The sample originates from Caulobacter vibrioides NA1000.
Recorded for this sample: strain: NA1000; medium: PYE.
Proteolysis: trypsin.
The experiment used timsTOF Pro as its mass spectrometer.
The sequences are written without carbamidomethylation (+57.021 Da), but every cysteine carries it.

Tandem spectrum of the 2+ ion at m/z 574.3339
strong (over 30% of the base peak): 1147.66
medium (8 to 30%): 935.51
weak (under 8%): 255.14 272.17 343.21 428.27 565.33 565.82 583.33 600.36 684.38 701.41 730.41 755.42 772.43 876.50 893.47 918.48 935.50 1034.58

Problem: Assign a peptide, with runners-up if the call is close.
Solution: LVYATTARPR
Probability correct: 99%
Close rivals: n/a

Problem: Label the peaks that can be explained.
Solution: [(255.14, "y2-NH3"), (272.17, "y2"), (428.27, "y3"), (565.33, "parent-H2O^2"), (565.82, "parent-NH3^2"), (583.33, "y5-NH3"), (600.36, "y5"), (684.38, "y6-NH3"), (701.41, "y6"), (755.42, "y7-NH3"), (772.43, "y7"), (876.50, "b8"), (918.48, "y8-NH3"), (935.51, "y8"), (1034.58, "y9"), (1147.66, "parent")]

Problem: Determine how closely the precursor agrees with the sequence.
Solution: The theoretical value, m/z 574.3327, yields a relative error of +2.0 ppm.

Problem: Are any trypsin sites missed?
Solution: There are none.